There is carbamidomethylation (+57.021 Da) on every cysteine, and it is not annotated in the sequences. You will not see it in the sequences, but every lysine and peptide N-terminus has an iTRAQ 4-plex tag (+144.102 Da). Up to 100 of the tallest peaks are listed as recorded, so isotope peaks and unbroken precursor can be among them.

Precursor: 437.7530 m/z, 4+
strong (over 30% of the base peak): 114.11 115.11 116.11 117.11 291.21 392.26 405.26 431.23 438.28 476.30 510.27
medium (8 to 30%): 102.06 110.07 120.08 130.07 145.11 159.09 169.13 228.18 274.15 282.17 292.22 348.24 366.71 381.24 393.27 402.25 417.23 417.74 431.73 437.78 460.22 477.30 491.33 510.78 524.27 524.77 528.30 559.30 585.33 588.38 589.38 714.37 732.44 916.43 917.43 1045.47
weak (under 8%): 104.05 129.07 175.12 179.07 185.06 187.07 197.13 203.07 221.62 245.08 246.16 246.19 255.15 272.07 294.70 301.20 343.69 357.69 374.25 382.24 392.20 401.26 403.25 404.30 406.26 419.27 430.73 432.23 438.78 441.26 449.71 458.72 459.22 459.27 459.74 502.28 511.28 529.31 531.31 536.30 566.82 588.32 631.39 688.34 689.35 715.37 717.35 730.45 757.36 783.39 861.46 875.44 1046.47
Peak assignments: 102.06 imm. E, 114.11 reporter ion, 115.11 reporter ion, 116.11 reporter ion, 117.11 reporter ion, 145.11 cleaved tag, 159.09 imm. W, 291.21 y1+, 292.22 y1+ isotope, 294.70 y4++, 366.71 b4++, 374.25 y2-H2O+, 392.26 y2+, 393.27 y2+ isotope, 431.23 b5++, 431.73 b5++ isotope, 432.23 b5++ 2nd isotope, 491.33 y3+, 524.27 b6++, 524.77 b6++ isotope, 588.38 y4+, 589.38 y4+ isotope, 861.46 b5+
Putative IDs:
  AEDKEWIPVTK (confidence 99%)
Chemical formula: C72[13C]9H130N17[15N]3O22
Theoretical neutral mass: 1746.9882 Da
Precursor error: -3.0 ppm
Share of listed intensity explained: 47%
Bond coverage: 7 of 10
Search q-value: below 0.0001
Species: Mus musculus
Order not shown by the fragments: A1-K4

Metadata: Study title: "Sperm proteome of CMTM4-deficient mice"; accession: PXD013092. Species sampled: Mus musculus. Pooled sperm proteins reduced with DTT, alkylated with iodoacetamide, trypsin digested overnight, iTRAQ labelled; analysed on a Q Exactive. Experimental condition: material: sperm; itraq mix: Cmtm4 knockout and wild type. The protease used was trypsin. The peptides were measured on Q Exactive.